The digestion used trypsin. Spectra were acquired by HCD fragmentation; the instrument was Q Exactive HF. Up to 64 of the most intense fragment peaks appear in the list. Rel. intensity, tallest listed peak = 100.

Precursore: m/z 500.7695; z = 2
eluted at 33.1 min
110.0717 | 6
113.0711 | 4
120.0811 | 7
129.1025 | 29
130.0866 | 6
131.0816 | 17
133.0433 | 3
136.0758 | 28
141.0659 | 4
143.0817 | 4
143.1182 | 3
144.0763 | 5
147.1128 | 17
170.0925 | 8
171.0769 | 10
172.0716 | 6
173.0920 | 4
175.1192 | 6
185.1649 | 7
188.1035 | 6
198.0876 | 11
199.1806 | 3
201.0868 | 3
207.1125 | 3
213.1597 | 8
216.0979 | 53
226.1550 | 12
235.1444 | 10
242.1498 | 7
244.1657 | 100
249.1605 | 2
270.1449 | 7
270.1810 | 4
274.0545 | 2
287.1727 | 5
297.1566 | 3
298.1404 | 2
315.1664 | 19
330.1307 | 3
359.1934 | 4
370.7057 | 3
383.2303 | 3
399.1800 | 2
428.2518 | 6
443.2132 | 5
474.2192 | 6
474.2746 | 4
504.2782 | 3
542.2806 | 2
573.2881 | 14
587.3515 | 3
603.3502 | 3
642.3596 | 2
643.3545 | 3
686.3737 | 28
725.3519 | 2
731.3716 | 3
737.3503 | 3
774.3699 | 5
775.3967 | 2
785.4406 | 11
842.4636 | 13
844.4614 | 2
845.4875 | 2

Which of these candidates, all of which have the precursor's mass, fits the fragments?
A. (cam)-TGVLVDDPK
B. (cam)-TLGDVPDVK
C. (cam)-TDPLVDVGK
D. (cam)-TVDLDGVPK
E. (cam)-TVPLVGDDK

A: (cam)-TGVLVDDPK.

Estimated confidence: 0.85
Peak annotations: 244.1657 y(2), 216.0979 b(2), 129.1025 y(1)-H2O, 686.3737 y(6), 315.1664 b(3), 147.1128 y(1), 131.0816 a(1), 573.2881 y(5), 842.4636 y(8), 226.1550 y(2)-H2O, 785.4406 y(7), 198.0876 b(2)-H2O, 213.1597 int(VL), 185.1649 int(VL-CO), 188.1035 a(2), 474.2192 y(4), 130.0866 y(1)-NH3, 428.2518 b(4), 287.1727 a(3), 443.2132 int(LVDD), 359.1934 y(3), 270.1810 int(GVL), 330.1307 int(VDD), 297.1566 b(3)-H2O